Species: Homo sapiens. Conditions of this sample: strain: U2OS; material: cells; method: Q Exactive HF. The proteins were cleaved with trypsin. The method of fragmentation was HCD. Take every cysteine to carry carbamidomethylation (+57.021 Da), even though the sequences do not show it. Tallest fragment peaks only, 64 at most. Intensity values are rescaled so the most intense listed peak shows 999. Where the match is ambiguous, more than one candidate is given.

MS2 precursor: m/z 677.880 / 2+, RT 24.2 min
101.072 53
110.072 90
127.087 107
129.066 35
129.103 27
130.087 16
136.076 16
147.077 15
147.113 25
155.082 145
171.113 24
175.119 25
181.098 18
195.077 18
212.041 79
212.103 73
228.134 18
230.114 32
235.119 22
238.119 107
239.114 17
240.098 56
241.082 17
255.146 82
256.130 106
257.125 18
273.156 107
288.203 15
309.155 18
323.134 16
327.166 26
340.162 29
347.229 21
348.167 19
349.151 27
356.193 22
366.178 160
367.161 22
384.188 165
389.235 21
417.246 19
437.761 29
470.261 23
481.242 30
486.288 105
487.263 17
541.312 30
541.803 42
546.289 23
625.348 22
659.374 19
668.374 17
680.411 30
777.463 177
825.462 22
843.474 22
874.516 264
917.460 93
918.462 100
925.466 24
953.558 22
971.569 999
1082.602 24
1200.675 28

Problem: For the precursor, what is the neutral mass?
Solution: The expression (m/z − 1.00728) × 2 evaluates to 1353.745 Da.

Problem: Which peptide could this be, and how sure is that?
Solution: GPTQPPPPHVSIK (high, 99%)

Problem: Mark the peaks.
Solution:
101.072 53 imm Q
110.072 90 imm H
127.087 107 a2
129.066 35 none
129.103 27 y1-H2O
130.087 16 y1-NH3
136.076 16 none
147.077 15 none
147.113 25 y1
155.082 145 b2
171.113 24 none
175.119 25 none
181.098 18 none
195.077 18 none
212.041 79 none
212.103 73 int(TQ-H2O)
228.134 18 a3
230.114 32 int(TQ)
235.119 22 int(PH)
238.119 107 b3-H2O
239.114 17 none
240.098 56 none
241.082 17 none
255.146 82 none
256.130 106 b3
257.125 18 none
273.156 107 none
288.203 15 none
309.155 18 int(PTQ-H2O)
323.134 16 none
327.166 26 int(PTQ)
340.162 29 none
347.229 21 y3
348.167 19 none
349.151 27 none
356.193 22 a4
366.178 160 b4-H2O
367.161 22 b4-NH3
384.188 165 b4
389.235 21 y7²⁺
417.246 19 none
437.761 29 y8²⁺
470.261 23 none
481.242 30 b5
486.288 105 y9²⁺
487.263 17 none
541.312 30 y10-H2O²⁺
541.803 42 y10-NH3²⁺
546.289 23 none
625.348 22 int(PPPPHV)
659.374 19 none
668.374 17 none
680.411 30 y6
777.463 177 y7
825.462 22 none
843.474 22 none
874.516 264 y8
917.460 93 none
918.462 100 none
925.466 24 none
953.558 22 y9-H2O
971.569 999 y9
1082.602 24 y10-NH3
1200.675 28 y11

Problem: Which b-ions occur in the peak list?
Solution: b2, b3, b4 and b5.

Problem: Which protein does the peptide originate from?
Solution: Ras-responsive element-binding protein 1 (RREB1, Q92766), residues 873 to 885.